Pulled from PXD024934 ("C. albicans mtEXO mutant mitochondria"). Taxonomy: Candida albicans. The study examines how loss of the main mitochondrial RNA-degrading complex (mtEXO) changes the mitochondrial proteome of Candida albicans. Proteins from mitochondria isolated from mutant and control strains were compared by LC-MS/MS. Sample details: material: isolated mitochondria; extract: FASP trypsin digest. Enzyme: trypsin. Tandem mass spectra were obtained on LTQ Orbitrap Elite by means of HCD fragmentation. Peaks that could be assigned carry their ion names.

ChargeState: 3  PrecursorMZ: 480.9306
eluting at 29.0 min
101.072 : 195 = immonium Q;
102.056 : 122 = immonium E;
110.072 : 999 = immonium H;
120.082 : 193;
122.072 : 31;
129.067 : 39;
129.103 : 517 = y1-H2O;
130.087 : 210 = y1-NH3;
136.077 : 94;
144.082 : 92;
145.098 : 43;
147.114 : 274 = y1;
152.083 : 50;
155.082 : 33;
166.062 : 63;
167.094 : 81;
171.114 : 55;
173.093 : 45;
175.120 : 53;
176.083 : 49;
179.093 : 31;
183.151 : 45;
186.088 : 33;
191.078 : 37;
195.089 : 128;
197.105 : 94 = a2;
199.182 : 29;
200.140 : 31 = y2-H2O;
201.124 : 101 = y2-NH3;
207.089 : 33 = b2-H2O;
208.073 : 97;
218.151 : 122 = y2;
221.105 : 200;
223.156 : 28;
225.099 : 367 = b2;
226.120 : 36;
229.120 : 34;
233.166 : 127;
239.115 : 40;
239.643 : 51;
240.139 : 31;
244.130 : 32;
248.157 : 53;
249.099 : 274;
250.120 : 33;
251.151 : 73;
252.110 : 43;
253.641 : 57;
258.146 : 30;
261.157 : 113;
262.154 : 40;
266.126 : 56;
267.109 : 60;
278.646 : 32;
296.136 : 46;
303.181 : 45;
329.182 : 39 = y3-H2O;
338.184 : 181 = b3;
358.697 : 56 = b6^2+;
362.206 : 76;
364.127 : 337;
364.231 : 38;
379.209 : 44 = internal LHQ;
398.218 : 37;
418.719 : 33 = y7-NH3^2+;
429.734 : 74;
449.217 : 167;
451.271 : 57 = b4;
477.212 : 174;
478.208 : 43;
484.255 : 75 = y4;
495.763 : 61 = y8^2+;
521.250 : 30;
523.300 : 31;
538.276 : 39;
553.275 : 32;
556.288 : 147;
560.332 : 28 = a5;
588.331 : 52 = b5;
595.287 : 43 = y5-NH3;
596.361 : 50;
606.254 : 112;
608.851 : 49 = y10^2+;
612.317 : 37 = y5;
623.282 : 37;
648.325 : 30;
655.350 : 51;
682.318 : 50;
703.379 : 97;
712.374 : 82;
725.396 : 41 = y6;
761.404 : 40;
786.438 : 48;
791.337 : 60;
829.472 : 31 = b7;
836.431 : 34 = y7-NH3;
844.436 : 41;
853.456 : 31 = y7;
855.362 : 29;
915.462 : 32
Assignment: SHLLHQIQHEAK
ID confidence: confident, 99%
Next best: none
Mods: none
Elemental formula: C63H101N21O18
Theoretical neutral mass: 1439.7633 Da
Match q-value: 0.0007
Precursor neutral mass: 1439.770 Da
Cleavage: one end was not made by the enzyme